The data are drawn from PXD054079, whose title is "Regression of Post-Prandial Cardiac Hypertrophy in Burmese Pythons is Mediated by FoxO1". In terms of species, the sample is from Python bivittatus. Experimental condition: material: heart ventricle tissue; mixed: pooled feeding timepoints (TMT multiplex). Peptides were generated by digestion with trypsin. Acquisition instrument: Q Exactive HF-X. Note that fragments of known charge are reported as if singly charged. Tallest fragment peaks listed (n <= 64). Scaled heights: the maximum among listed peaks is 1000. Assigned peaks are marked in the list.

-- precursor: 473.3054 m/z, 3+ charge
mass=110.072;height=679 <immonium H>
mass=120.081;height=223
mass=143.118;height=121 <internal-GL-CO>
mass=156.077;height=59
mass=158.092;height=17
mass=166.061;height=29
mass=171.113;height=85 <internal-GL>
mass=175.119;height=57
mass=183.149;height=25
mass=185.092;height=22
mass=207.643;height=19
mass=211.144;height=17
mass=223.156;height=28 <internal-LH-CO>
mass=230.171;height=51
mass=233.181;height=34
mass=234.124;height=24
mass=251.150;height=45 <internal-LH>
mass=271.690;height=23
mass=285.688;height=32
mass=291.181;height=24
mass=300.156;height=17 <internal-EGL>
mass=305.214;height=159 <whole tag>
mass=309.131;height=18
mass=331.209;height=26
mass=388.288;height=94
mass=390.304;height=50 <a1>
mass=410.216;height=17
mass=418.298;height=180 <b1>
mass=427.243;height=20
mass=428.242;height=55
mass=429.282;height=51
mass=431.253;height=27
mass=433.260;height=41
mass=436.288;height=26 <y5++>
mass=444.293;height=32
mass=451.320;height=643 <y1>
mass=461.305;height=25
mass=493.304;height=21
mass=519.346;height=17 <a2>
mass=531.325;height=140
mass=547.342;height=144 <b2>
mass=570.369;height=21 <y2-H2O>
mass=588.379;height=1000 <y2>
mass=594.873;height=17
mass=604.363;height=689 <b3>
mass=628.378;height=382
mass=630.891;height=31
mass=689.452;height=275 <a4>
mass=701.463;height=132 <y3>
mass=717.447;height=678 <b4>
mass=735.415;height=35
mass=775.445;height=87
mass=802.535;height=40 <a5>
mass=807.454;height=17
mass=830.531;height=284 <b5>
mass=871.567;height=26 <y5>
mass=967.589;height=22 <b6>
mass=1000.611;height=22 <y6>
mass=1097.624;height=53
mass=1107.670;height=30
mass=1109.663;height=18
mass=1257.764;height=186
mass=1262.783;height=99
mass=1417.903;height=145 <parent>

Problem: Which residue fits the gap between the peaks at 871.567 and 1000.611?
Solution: Measured gap 129.044 versus residue mass 129.043: a match to glutamate (E).

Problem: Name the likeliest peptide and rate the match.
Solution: {"(tmtpro)-LEGLLHK(tmtpro)": "99%"}

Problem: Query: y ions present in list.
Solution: y1, y2, y3, y5 and y6.

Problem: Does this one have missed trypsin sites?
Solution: None.